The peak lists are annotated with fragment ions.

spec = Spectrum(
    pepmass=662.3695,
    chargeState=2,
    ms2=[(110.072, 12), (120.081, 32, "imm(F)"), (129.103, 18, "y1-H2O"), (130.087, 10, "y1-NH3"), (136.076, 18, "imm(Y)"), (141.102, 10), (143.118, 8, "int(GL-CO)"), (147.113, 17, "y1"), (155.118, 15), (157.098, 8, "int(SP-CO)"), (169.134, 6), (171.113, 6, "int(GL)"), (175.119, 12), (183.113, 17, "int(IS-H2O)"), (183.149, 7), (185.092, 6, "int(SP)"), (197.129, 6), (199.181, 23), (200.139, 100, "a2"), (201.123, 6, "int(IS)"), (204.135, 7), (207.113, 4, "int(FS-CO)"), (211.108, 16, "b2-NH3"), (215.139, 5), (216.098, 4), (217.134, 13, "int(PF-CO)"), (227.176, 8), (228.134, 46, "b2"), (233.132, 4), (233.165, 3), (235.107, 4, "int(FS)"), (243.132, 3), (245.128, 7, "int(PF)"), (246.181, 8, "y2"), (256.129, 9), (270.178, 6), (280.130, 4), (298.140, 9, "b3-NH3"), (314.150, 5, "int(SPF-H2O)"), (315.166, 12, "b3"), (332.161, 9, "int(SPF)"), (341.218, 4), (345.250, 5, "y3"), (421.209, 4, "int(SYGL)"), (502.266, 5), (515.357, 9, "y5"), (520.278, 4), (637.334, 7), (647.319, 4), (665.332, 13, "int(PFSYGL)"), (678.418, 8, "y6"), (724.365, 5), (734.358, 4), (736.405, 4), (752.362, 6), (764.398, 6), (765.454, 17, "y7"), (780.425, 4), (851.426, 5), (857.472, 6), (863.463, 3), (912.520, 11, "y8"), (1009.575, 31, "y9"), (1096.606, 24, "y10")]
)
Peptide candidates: {"NISPFSYGLVVK": 0.99}
Elemental formula: C63H98N14O17; Precursor error: +0.8 ppm; Bonds covered: 9 of 11; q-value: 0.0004; Precursor neutral mass: 1322.724 Da; Residues the ladder does not order: N1-I2, G8-L9

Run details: The study's record names Spodoptera frugiperda and Trichoplusia ni. Proteins were cut into peptides with trypsin. Charge deconvolution was applied to those fragments whose charge was readable.